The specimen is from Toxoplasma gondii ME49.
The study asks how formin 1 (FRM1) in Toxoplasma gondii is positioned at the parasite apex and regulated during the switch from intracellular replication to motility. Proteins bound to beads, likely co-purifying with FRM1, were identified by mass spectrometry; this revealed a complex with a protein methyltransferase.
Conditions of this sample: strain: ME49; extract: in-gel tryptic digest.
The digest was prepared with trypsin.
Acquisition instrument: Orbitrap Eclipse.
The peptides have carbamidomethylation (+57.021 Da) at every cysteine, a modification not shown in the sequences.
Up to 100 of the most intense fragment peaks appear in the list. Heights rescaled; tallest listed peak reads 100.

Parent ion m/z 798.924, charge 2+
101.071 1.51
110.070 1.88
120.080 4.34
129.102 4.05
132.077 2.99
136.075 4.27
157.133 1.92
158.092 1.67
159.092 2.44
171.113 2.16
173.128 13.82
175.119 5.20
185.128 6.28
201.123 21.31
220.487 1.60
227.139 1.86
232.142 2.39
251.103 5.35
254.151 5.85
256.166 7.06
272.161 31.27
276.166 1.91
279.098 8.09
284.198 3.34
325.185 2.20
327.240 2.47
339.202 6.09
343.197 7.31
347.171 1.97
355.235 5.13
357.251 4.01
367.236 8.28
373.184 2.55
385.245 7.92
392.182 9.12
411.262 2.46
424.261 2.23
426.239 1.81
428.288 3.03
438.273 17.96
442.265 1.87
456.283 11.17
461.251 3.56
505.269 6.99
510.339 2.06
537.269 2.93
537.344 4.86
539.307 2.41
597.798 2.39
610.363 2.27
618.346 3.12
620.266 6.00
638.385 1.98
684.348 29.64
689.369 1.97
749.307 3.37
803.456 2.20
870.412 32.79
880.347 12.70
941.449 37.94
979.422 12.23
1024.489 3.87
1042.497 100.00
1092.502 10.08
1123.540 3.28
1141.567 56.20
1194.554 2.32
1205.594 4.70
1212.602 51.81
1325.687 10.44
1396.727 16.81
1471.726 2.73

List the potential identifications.
TVALAVTAADFFNTR [near certain, 99%]

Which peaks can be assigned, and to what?
120.08 is F immonium, 157.13 is int. AL-CO, 158.09 is y1-NH3, 171.11 is int. VA, 173.13 is a2, 175.12 is y1, 185.13 is int. AL, 201.12 is b2, 254.15 is b3-H2O, 256.17 is int. ALA, 272.16 is b3, 276.17 is y2, 284.20 is int. VAL, 343.20 is int. AVTA, 355.24 is int. VALA, 357.25 is a4, 367.24 is b4-H2O, 373.18 is y3-NH3, 385.25 is b4, 428.29 is a5, 438.27 is b5-H2O, 456.28 is b5, 537.34 is b6-H2O, 597.80 is y11-H2O 2+, 638.39 is b7-H2O, 684.35 is y5, 870.41 is y7, 941.45 is y8, 1024.49 is y9-H2O, 1042.50 is y9, 1141.57 is y10, 1212.60 is y11, 1325.69 is y12, 1396.73 is y13

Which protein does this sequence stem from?
Dense granule protein GRA12 (TGME49_275860, S8GJ92), residues 326 to 340.

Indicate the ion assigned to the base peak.
m/z 1042.497, ion y9, the last 9 residues (TAADFFNTR), charge 1+.

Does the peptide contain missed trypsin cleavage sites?
No.

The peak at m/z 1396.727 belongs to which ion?
The signal at m/z 1396.727 corresponds to y13, namely the last 13 residues (ALAVTAADFFNTR), charge 1+.